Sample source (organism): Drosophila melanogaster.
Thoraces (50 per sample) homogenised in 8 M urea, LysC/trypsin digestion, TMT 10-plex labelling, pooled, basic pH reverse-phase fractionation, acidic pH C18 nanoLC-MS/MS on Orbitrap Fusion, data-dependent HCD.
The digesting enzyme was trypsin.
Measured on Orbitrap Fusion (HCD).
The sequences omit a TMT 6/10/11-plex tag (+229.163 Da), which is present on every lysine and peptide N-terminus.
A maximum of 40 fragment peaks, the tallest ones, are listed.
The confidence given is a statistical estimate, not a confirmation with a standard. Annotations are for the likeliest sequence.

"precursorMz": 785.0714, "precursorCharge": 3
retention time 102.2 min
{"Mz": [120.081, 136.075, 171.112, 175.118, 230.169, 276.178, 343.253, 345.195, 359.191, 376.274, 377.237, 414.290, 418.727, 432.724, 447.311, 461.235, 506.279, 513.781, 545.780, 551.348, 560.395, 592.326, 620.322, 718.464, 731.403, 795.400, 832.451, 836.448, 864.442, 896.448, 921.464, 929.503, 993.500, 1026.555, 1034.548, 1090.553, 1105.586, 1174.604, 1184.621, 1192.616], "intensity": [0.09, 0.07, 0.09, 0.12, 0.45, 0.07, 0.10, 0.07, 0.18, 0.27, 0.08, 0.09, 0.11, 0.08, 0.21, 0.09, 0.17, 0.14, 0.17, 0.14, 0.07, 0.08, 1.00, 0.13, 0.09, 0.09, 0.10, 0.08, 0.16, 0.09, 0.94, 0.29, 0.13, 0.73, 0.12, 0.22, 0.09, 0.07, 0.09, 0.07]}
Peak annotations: imm(F) 120.08, internal GL 171.11, y1 175.12, whole tag 230.17, b1 377.24, b2 506.28, y10-CH4SO²⁺ 513.78, y10²⁺ 545.78, a3 592.33, b3 620.32, y7-CH4SO 731.40, y7 795.40, y8-CH4SO 832.45, a5 836.45, b5 864.44, y8 896.45, b6 921.46, y9-CH4SO 929.50, y9 993.50, y10-CH4SO 1026.56, b7 1034.55, y10 1090.55, b8 1105.59, b9-H2O 1174.60, y12-CH4SO 1184.62, b9 1192.62
Top hit: FENPFGLASAPPTTSTAM(ox)IR (confidence 0.98)
Modified residues: oxidation on M18 | Formula: C102[13C]4H166N25[15N]O32S | Calculated mass: 2352.1987 Da | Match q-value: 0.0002 | Species: Drosophila melanogaster | Precursor neutral mass: 2352.192 Da | Residues the ladder does not order: P4-F5, T14-I19